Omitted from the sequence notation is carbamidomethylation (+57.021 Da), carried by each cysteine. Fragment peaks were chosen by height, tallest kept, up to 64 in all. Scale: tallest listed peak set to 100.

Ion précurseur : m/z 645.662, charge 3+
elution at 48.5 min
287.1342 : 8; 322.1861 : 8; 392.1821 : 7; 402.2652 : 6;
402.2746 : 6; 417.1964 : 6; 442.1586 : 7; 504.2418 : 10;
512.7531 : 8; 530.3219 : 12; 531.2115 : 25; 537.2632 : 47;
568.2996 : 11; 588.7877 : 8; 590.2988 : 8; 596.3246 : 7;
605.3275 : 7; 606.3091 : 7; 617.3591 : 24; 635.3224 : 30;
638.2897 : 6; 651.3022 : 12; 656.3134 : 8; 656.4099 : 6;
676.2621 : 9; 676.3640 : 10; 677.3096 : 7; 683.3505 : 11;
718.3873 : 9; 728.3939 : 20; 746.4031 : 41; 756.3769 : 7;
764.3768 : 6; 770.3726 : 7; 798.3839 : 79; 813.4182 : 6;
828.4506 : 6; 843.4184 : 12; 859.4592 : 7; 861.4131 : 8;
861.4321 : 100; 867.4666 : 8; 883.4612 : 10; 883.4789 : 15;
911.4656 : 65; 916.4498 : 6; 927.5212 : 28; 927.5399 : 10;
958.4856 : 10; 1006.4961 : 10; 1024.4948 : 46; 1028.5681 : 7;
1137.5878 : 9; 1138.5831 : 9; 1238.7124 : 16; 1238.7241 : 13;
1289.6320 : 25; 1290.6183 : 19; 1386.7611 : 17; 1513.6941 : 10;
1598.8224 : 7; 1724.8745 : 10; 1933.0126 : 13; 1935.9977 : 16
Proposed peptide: KFDFPYLYDESQAIAK, confident
Calculated monoisotopic mass: 1933.9462 Da
Matched intensity: 51%
Backbone bonds with an ion: 8 of 15
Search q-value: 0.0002
Precursor neutral mass: 1933.964 Da
Peak labels:
ion	m/z
internal SQA	287.1342
internal LYD	392.1821
y4	402.2746
y9-NH3²⁺	504.2418
y9²⁺	512.7531
y5	530.3219
y6	617.3591
b5	635.3224
b10-NH3²⁺	651.3022
y7-H2O	728.3939
y7	746.4031
y13-NH3²⁺	764.3768
b6	798.3839
y8-H2O	843.4184
y8	861.4321
b7	911.4656
y9-H2O	1006.4961
y9	1024.4948
y10	1137.5878
y10 isotope	1138.5831

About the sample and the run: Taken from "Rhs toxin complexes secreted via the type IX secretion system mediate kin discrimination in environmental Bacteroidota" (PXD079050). The analysed material came from Chryseobacterium nematophagum. Conditions of this sample: material: culture supernatant (secreted proteins); time: overnight culture; extract: TCA precipitation. The protease here was trypsin. MS used: timsTOF HT.